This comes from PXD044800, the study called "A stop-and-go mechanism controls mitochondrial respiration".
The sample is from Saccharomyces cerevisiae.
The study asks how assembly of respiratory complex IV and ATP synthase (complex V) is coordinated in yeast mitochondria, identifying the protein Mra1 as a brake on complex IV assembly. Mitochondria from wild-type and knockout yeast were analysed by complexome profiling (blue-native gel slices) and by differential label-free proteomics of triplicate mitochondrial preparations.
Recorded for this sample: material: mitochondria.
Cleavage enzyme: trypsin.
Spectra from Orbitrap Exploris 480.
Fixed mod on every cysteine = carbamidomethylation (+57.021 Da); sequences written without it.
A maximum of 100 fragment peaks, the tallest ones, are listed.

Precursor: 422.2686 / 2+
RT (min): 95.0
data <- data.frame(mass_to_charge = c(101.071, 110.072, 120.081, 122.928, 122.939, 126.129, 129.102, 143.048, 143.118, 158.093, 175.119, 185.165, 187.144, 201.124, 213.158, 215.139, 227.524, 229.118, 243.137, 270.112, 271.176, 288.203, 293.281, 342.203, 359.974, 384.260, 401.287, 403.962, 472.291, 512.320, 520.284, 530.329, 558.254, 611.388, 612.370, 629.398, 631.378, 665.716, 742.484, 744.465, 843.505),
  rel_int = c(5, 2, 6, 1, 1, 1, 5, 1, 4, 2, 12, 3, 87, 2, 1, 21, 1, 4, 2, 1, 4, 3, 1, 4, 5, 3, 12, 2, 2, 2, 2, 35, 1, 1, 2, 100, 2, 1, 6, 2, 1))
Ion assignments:
* 175.12 = y1
* 288.20 = y2
* 401.29 = y3
* 530.33 = y4
* 629.40 = y5
* 742.48 = y6
* 215.14 = b2
* 158.09 = y1-NH3
* 271.18 = y2-NH3
* 384.26 = y3-NH3
* 512.32 = y4-H2O
* 611.39 = y5-H2O
* 612.37 = y5-NH3
* 187.14 = a2
* 185.17 = internal LV-CO
* 201.12 = internal VE-CO
* 213.16 = internal LV
* 229.12 = internal VE
* 342.20 = internal LVE
Best match: TLVELIR (confidence 0.99)
Calculated mass: 842.5226 Da | Intensity explained: 86% | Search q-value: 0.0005 | Order taken from the database: none